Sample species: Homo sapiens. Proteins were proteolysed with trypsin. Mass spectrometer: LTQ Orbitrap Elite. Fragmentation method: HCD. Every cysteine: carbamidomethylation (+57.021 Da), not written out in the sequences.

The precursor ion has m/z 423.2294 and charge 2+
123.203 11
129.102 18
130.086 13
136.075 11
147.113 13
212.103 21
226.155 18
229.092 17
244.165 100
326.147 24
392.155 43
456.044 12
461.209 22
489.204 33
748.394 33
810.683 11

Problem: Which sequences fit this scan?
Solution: PNNYLPK, probability 0.99

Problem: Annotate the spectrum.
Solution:
147.113: y(1)
244.165: y(2)
748.394: y(6)
212.103: b(2)
326.147: b(3)
489.204: b(4)
129.102: y(1)-H2O
130.086: y(1)-NH3
226.155: y(2)-H2O
229.092: int NN
392.155: int NNY
136.075: imm Y

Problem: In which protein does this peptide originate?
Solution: Apolipoprotein B-100 (APOB, P04114), residues 663 to 669.

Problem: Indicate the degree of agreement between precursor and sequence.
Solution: Since the calculated m/z is 423.2294, the error works out to -0.1 ppm.

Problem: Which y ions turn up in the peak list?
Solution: y1, y2 and y6.

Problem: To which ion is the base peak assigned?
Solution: The peak at m/z 244.165 is y(2): the last 2 residues (PK), charge 1+.